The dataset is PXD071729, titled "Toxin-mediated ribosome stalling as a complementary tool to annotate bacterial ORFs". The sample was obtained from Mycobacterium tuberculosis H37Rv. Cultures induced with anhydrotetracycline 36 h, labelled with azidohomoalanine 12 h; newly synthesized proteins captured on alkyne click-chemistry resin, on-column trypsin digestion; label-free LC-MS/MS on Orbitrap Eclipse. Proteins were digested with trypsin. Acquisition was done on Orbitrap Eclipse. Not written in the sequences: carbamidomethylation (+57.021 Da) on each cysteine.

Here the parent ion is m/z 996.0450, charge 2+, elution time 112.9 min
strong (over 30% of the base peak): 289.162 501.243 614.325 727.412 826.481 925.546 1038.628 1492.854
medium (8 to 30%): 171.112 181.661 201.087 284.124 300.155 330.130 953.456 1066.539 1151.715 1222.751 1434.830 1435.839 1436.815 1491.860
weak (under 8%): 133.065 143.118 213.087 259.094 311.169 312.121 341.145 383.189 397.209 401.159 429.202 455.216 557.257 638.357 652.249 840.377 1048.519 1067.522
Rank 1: VAEEAGPDALIVVLLPDGGR
Match probability: 99%
Mods: none
Molecular formula: C88H147N23O29
Monoisotopic mass: 1990.0735 Da
Explained intensity: 90%
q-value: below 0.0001
Protein: Probable cystathionine beta-synthase Rv1077 (cbs, P9WP51)
Position in protein: 280-299
Species: Mycobacterium tuberculosis
Observed mass: 1990.075 Da
Order taken from the database: V1-A2, P7-D8, P16-D17, G18-R20
Identified fragments: y3 at 289.162, y5 at 501.243, y6 at 614.325, y7 at 727.412, y8 at 826.481, y9 at 925.546, y10 at 1038.628, y11 at 1151.715, y12 at 1222.751, y14 at 1434.830, y15 at 1491.860, b2 at 171.112, b3 at 300.155, b4 at 429.202, b6 at 557.257, b9 at 840.377, b10 at 953.456, b11 at 1066.539, b11-18 at 1048.519, a2 at 143.118, int. AE at 201.087, int. PD at 213.087, int. EE at 259.094, int. PDA at 284.124, int. AEE-18 at 312.121, int. AEE at 330.130, int. AGPD at 341.145, int. PDAL at 397.209, y14 13C at 1435.839, y15 13C at 1492.854